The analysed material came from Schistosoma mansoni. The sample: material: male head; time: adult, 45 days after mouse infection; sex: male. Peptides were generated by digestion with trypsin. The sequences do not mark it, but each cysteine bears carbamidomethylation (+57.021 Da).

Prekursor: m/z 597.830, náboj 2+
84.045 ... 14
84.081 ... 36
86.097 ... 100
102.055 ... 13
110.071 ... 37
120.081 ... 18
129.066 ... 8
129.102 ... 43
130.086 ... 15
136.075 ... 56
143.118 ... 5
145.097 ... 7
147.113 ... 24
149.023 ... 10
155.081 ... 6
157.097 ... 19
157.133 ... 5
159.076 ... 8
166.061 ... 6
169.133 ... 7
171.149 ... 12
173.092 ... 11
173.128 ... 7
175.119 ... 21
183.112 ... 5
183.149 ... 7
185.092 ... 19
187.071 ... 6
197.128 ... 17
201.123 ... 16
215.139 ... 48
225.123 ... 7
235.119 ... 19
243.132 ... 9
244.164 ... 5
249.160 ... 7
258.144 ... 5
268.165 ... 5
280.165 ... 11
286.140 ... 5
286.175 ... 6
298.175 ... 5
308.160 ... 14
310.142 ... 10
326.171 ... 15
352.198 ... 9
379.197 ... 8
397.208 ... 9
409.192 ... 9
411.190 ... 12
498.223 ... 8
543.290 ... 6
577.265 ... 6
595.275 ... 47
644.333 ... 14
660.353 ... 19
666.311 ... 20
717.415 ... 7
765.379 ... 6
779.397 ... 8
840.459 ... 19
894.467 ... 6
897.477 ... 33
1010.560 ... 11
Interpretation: SPLGPVTSSPPR
Certainty: near certain
Calculated monoisotopic mass: 1193.6404 Da
Share of listed intensity explained: 28%
Protein: Ubiquitin carboxyl-terminal hydrolase 7 (A0A3Q0KIU5)
Protein positions: 1165-1176
Taxon: Schistosoma mansoni
Precursor neutral mass: 1193.645 Da
Residues the ladder does not order: S1-P2, P5-V6, S8-P11
Peak labels:
86.097 → imm(L/I)
897.477 → y9
175.119 → y1
157.097 → a2
185.092 → b2
840.459 → y8
644.333 → y6
280.165 → b3-H2O
1010.560 → y10
352.198 → y3-NH3
543.290 → y5
268.165 → int PLG
298.175 → b3